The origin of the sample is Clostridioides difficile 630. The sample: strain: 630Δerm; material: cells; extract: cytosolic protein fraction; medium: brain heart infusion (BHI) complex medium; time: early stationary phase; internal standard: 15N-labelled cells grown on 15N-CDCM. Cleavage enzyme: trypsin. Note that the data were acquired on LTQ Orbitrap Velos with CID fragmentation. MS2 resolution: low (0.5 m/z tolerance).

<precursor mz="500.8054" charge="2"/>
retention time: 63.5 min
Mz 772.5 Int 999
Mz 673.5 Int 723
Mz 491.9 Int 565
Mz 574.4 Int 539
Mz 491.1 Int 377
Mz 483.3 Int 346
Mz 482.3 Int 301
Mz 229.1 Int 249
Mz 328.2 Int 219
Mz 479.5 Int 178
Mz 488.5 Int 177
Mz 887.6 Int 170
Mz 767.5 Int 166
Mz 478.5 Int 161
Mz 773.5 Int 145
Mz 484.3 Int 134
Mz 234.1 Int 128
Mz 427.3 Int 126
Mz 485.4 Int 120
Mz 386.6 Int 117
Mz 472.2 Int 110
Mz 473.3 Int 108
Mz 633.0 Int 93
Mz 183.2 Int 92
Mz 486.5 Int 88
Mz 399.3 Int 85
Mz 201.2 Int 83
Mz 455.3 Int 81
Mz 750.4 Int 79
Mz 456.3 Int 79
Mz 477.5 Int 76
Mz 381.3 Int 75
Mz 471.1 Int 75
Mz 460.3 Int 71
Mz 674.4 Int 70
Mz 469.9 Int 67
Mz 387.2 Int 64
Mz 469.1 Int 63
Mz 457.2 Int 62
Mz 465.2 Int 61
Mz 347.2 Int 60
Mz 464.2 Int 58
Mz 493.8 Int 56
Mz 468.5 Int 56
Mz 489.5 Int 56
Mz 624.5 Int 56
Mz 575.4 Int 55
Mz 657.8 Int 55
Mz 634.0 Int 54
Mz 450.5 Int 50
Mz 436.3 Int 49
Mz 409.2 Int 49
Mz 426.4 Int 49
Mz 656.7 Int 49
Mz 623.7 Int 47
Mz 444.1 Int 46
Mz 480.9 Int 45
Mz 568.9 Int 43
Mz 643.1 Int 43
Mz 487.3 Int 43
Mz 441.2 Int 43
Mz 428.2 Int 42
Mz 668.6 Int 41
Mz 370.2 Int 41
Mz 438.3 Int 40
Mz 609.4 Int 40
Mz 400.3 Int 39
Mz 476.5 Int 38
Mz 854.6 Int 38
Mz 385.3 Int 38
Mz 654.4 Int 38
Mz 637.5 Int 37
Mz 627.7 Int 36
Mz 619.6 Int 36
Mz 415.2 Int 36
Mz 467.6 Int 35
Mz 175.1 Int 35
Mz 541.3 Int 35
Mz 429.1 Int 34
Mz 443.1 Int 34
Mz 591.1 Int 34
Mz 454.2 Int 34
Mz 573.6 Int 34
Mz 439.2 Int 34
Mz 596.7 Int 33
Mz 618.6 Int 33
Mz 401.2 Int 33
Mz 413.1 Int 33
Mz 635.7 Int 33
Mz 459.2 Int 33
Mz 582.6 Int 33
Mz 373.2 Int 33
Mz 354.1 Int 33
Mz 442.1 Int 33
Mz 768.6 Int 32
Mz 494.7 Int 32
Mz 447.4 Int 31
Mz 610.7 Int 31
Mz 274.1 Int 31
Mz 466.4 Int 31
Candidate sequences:
1. LDVVNLLSK: 0.99
Calculated mass: 999.5964 Da
Precursor error: -0.2 ppm
Share of listed intensity explained: 47%
Backbone bonds with an ion: 8 of 8
Organism: Clostridioides difficile
Neutral mass: 999.596 Da
Explained peaks: 234.1 (y2), 347.2 (y3), 460.3 (y4), 574.4 (y5), 673.5 (y6), 772.5 (y7), 887.6 (y8), 229.1 (b2), 328.2 (b3), 427.3 (b4), 541.3 (b5), 654.4 (b6), 767.5 (b7), 854.6 (b8), 409.2 (b4-H2O), 750.4 (b7-NH3), 201.2 (a2), 491.9 (p-H2O(2+)), 428.2 (b4 isotope), 575.4 (y5 isotope), 674.4 (y6 isotope), 768.6 (b7 isotope), 773.5 (y7 isotope)